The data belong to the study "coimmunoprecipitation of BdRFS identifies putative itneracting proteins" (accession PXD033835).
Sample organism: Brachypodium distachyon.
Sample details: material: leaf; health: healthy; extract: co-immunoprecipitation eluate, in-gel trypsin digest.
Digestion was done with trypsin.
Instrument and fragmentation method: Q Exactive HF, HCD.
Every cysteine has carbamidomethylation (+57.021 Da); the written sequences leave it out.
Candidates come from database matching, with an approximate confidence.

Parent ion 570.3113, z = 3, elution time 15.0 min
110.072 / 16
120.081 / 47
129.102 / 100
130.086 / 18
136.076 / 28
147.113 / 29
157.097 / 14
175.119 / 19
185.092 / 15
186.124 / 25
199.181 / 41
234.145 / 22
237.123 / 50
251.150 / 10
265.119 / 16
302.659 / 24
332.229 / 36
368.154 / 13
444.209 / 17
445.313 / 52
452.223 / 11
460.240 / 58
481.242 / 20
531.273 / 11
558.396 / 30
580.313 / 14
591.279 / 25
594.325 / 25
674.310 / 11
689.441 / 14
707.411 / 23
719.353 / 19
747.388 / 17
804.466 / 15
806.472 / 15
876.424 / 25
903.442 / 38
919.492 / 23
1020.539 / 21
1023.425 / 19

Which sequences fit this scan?
1. LLETHLVPSSTAPESK - 99%

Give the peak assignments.
110.072 imm. H | 129.102 y1-H2O | 130.086 y1-NH3 | 147.113 y1 | 199.181 a2 | 234.145 y2 | 368.154 internal ETH | 452.223 y9^2 | 460.240 y4 | 481.242 internal LETH | 531.273 y5 | 594.325 b5 | 707.411 b6 | 719.353 y7 | 806.472 b7 | 903.442 y9
Likely interfering peptide: KEADFTTDDMILGKK (3+, m/z 571.29): 332.229 y3 | 444.209 b4 | 445.313 y4 | 558.396 y5 | 591.279 b5 | 689.441 y6 | 804.466 y7 | 919.492 y8 | 1020.539 y9 | 1023.425 b9